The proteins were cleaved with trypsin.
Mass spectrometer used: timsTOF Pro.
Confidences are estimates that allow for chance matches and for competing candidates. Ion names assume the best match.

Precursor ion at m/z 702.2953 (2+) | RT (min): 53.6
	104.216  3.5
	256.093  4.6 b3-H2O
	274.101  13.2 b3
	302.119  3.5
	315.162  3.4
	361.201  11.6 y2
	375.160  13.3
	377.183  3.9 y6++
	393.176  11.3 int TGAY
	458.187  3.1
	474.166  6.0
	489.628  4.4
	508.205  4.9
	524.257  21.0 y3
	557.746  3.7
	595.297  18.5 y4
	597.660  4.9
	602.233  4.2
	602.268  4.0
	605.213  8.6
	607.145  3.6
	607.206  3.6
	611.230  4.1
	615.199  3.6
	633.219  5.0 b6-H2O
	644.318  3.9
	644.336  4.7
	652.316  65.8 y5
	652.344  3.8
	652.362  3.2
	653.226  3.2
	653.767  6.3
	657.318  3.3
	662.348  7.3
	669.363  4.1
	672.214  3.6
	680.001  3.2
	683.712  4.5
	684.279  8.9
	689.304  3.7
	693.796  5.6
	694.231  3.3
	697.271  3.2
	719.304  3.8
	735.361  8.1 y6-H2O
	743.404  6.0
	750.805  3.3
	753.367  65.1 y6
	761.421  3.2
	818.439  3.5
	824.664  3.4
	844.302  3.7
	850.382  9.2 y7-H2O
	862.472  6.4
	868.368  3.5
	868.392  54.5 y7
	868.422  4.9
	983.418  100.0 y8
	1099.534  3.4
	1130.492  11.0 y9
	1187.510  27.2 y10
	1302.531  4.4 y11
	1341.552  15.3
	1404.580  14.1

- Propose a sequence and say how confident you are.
  TDGFDDTGAYWR
Probability correct: 99%

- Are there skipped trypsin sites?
  There are none.

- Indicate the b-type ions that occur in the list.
  b3.